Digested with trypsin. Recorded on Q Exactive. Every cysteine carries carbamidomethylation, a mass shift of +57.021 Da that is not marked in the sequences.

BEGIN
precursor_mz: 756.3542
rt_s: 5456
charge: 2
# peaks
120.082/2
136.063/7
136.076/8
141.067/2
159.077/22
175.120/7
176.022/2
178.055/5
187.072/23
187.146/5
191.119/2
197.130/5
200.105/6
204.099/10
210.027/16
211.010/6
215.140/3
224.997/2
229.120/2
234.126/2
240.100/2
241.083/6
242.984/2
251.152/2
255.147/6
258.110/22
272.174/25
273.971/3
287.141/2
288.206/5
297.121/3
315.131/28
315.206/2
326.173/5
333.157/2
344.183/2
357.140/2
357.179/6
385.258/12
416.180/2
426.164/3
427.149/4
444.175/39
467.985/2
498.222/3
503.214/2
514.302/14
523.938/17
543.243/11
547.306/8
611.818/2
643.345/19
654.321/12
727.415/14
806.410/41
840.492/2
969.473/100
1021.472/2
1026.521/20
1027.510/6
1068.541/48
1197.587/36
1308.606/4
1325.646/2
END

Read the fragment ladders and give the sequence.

With a charge of 2+, the precursor at m/z 756.3542 amounts to 1510.694 Da as a neutral molecule.

y series, reading in from the C-terminus, initial value water plus a proton (19.018):
y1 175.120: +156.102 = R
y2 272.174: +97.054 = P
y3 385.258: +113.084 = L/I
y4 514.302: +129.044 = E
y5 643.345: +129.043 = E
y6 806.410: +163.065 = Y
y7 969.473: +163.063 = Y
y8 1068.541: +99.068 = V
y9 1197.587: +129.046 = E
y10 1325.646: +128.059 = Q
Remaining mass between the last y ion and MH+: 186.06 = a gap consistent with A + D, or E + G

b series, reading in from the N-terminus, initial value a proton (1.007):
b? 187.072: +186.065 = a gap consistent with W, or A + D, or E + G
b? 315.131: +128.059 = Q
b? 444.175: +129.044 = E
b? 543.243: +99.068 = V

What the steps support is <186.065>QEVYYEELPR; they leave the rest open. L = Leu or Ile.

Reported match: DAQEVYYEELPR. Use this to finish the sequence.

Gap 186.065 -> DA (186.064)
The peptide's calculated mass is 1510.694 Da.

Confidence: 0.99
Fragment ions: 175.120 = y(1); 272.174 = y(2); 385.258 = y(3); 514.302 = y(4); 643.345 = y(5); 806.410 = y(6); 969.473 = y(7); 1068.541 = y(8); 1197.587 = y(9); 1325.646 = y(10); 187.072 = b(2); 315.131 = b(3); 444.175 = b(4); 543.243 = b(5); 255.147 = y(2)-NH3; 654.321 = y(10)-H2O(2+); 297.121 = b(3)-H2O; 426.164 = b(4)-H2O; 427.149 = b(4)-NH3; 159.077 = a(2); 416.180 = a(4); 200.105 = int AQ; 229.120 = int EV; 240.100 = int QE-H2O; 258.110 = int QE; 357.179 = int QEV; 136.076 = imm Y